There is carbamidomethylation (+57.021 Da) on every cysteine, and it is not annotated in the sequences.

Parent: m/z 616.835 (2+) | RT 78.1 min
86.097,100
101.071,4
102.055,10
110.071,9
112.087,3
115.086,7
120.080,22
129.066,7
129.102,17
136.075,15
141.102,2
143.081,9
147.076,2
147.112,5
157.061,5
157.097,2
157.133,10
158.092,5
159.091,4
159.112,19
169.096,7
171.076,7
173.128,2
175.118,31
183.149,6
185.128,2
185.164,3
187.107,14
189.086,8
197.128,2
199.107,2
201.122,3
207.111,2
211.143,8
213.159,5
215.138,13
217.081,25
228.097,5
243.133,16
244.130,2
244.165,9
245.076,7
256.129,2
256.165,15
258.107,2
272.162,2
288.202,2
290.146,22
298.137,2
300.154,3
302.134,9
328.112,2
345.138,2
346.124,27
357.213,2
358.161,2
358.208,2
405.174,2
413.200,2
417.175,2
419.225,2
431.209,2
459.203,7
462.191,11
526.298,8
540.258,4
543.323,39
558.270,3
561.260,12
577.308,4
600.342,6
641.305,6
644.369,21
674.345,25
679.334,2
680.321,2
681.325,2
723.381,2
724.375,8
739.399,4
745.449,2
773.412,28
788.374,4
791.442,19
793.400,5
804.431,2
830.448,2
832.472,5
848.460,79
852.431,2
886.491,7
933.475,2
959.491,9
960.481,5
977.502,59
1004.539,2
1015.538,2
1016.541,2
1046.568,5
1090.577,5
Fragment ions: 175.118 y1 +R, 288.202 y2 +I, 543.323 y5 +PAS, 644.369 y6 +T, 791.442 y7 +F, 848.460 y8 +G, 977.502 y9 +E, 1090.577 y10 +I, 143.081 b2 +AA, 256.165 b3 +I, 158.092 y1-NH3, 358.208 y3-NH3, 526.298 y5-NH3, 830.448 y8-H2O, 959.491 y9-H2O, 960.481 y9-NH3, 115.086 a2, 141.102 internal PA-CO, 157.133 internal AI-CO, 169.096 internal PA, 173.128 internal SI-CO, 185.128 internal AI, 199.107 internal TP, 201.122 internal SI, 215.138 internal IE-CO, 243.133 internal IE, 256.129 internal PAS, 272.162 internal ASI, 300.154 internal IEG, 86.097 immonium L/I, 102.055 immonium E, 112.087 immonium R-NH3, 120.080 immonium F
Candidate sequences: {"AAIEGFTPASIR": "99%"}
Formula: C55H89N15O17; Backbone bonds with an ion: 8 of 11; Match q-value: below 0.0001; Measured neutral mass: 1231.655 Da; Residues the ladder does not order: P8-S10

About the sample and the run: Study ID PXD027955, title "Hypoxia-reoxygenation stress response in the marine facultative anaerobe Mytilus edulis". This one is from Mytilus edulis. The sample: material: digestive gland mitochondria; extract: phosphoprotein enrichment; treatment: hypoxia-reoxygenation (10 min anoxia, 15 min reoxygenation). Protein cleavage by trypsin. These spectra were measured on Q Exactive.